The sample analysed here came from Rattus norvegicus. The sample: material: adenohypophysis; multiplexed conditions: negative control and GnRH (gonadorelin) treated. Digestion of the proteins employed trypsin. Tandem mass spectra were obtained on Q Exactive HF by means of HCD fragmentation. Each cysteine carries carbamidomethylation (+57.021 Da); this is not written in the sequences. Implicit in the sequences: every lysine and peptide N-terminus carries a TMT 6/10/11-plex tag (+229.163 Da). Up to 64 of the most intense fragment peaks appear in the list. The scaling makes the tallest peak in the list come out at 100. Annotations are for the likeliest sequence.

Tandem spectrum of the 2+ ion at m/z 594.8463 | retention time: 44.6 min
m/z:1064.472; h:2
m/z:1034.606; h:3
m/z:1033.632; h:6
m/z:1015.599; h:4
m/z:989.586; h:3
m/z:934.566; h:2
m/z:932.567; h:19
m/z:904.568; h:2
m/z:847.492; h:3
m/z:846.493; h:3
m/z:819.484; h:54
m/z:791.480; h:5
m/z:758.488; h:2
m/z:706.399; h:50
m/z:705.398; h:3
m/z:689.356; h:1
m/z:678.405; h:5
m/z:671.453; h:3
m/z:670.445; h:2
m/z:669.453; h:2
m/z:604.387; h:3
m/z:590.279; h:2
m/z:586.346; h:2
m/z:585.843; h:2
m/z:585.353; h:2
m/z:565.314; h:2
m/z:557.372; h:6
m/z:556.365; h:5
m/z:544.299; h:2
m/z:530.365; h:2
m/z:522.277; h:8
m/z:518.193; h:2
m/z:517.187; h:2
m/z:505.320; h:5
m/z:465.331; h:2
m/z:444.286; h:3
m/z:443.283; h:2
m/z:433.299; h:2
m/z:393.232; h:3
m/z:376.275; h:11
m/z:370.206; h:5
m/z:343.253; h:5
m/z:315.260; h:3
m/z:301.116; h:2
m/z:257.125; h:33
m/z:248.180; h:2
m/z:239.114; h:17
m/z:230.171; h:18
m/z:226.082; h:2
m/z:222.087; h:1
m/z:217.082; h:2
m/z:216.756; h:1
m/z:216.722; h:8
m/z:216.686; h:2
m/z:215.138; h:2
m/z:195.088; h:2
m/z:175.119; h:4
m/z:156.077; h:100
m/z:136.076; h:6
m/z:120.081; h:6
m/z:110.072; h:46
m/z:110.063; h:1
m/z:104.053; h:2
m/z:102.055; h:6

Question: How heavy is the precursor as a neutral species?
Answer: The m/z less the proton mass (1.00728), all multiplied by 2, is 1187.678 Da.

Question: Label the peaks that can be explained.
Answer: 102.055 is imm(E), 110.072 is imm(H), 136.076 is imm(Y), 156.077 is y1, 215.138 is int(LT), 230.171 is cleaved tag, 239.114 is y2-H2O, 257.125 is y2, 370.206 is y3, 393.232 is b1, 522.277 is b2, 565.314 is a3, 585.843 is precursor-H2O^2, 586.346 is precursor-H2O^2 iso1, 678.405 is a4, 706.399 is b4, 819.484 is b5, 904.568 is a6, 932.567 is b6, 1015.599 is b7-H2O

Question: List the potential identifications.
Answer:
1. YEALLLTH (confidence 98%)

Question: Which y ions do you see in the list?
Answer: y1, y2 and y3.

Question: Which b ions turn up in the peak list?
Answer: b1, b2, b4, b5 and b6.